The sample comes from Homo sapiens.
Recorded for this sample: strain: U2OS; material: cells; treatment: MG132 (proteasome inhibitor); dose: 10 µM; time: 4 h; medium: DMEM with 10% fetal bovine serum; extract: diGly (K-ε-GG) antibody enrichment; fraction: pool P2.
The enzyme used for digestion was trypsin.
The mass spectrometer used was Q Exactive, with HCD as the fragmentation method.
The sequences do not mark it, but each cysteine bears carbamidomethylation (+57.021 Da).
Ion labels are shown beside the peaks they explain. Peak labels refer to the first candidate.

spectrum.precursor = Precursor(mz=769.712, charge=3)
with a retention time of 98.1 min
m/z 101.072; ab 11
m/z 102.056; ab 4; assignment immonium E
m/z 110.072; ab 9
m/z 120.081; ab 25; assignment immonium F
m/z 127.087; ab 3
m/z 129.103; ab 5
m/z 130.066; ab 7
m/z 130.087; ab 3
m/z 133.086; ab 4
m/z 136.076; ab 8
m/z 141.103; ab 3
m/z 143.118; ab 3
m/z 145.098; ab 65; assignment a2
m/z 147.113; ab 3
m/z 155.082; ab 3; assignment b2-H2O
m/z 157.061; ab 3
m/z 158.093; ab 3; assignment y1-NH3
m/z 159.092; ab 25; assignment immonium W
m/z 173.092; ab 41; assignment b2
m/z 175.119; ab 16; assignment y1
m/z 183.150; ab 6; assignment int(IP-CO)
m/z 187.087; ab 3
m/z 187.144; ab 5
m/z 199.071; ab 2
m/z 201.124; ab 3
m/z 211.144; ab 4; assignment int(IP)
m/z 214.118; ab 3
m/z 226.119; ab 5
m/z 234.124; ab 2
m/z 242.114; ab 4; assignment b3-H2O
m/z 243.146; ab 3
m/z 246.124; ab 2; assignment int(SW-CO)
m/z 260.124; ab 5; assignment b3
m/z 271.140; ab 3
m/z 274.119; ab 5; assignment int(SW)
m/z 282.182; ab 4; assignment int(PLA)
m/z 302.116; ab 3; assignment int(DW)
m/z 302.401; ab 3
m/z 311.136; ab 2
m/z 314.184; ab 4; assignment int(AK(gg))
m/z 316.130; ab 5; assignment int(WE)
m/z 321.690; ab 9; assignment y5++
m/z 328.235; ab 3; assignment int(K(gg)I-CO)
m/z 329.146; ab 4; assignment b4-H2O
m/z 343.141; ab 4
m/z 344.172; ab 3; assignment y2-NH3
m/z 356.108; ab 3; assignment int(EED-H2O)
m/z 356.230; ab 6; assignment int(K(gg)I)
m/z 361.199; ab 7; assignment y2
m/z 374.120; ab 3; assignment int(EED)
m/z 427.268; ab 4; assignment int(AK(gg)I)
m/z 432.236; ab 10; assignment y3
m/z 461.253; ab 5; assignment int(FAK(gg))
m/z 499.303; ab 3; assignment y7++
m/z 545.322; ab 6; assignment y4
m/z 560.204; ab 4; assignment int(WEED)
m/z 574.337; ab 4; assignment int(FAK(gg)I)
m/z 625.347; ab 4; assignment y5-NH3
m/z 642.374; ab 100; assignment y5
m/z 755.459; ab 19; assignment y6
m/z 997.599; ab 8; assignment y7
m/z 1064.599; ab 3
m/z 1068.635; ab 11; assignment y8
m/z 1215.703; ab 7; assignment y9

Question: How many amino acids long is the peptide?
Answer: It has 18 residues.

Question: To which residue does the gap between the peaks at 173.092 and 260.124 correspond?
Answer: The separation is 87.032, consistent with serine (S) at residue mass 87.032.

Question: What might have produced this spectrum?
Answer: TASSWEEDWFAK(gg)IPLAWR - 99%

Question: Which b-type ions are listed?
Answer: b2 and b3.